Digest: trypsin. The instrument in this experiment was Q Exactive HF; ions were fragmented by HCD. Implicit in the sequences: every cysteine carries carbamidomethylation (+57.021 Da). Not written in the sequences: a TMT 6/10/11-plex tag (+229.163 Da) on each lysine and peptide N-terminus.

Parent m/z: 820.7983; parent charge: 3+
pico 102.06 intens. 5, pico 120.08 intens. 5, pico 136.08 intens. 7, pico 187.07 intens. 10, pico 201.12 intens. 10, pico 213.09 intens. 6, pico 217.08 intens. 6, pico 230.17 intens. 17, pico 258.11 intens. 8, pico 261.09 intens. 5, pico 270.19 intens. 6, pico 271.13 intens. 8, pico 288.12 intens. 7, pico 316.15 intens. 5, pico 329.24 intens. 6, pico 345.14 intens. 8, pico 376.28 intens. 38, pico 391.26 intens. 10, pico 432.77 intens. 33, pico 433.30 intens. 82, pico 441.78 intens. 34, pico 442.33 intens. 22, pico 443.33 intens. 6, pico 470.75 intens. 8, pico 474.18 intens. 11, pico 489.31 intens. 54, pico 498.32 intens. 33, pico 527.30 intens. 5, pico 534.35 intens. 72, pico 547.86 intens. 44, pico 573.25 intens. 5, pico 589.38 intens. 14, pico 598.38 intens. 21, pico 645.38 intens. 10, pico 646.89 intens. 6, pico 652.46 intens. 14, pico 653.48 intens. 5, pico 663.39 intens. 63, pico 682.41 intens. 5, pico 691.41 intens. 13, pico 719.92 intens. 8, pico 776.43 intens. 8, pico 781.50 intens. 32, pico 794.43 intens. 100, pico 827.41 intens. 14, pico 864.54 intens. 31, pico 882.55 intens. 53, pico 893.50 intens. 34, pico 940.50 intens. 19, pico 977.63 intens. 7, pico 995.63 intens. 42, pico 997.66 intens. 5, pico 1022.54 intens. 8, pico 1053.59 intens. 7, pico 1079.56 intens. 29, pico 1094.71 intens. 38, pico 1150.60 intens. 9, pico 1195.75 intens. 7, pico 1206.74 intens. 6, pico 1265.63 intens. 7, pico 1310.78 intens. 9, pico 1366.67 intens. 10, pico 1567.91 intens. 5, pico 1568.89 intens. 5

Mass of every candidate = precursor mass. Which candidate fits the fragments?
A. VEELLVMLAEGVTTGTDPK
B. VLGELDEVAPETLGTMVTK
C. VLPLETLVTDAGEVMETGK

Final answer: C, VLPLETLVTDAGEVMETGK. Matched b and y ions: 2 for A, 2 for B and 19 for C.

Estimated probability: 99%
Peaks accounted for:
  102.06 imm(E)
  187.07 int(DA)
  201.12 int(VT)
  217.08 int(TD)
  230.17 tag ion
  258.11 int(AGE)
  261.09 int(ME)
  288.12 int(TDA)
  316.15 int(VTD)
  329.24 b1
  345.14 int(TDAG)
  376.28 y1
  433.30 y2
  534.35 y3
  645.38 y4-H2O
  652.46 b4
  663.39 y4
  776.43 y5-H2O
  781.50 b5
  794.43 y5
  864.54 b6-H2O
  882.55 b6
  893.50 y6
  977.63 b7-H2O
  995.63 b7
  1022.54 y7
  1079.56 y8
  1094.71 b8
  1150.60 y9
  1195.75 b9
  1265.63 y10
  1310.78 b10
  1366.67 y11